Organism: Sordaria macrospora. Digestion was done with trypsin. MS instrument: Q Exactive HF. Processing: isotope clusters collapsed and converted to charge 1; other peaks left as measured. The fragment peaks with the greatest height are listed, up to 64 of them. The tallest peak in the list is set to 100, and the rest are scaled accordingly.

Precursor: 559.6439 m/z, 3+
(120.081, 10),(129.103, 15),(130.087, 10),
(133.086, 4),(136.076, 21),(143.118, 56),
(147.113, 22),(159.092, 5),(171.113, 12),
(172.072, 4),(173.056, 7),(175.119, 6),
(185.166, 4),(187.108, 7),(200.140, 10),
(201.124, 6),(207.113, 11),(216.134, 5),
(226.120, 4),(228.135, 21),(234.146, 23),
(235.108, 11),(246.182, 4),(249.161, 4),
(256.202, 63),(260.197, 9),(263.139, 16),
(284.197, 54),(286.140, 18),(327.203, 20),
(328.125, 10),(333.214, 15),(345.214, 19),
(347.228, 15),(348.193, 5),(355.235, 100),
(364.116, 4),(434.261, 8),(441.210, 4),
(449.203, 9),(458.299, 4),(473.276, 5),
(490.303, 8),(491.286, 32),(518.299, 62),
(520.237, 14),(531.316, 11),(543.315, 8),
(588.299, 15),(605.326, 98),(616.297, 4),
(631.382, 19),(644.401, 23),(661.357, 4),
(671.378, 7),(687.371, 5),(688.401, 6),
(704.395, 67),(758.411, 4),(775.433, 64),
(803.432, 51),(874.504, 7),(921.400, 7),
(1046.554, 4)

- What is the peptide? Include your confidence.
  {"[Carbamidomethyl]-LLAYLGDVAVNGSSIK": "90%"}

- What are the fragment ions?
  355.235 is b3, 605.326 is y6, 704.395 is y7, 775.433 is y8, 256.202 is a2, 518.299 is b4, 143.118 is a1, 284.197 is b2, 803.432 is b7, 491.286 is y5, 147.113 is y1, 136.076 is imm. Y, 631.382 is b5, 286.140 is int. LGD, 588.299 is y6-NH3, 129.103 is y1-H2O, 347.228 is y3, 171.113 is b1, 207.113 is int. AY-CO, 235.108 is int. AY, 130.087 is y1-NH3, 260.197 is y2, 449.203 is int. YLGD, 490.303 is a4, 434.261 is y4, 173.056 is int. GD, 874.504 is y9, 688.401 is b6, 201.124 is int. SI, 687.371 is y7-NH3, 473.276 is y5-H2O, 348.193 is int. LAY, 758.411 is y8-NH3, 172.072 is int. NG, 1046.554 is y11

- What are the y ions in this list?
  y1, y2, y3, y4, y5, y6, y7, y8, y9 and y11.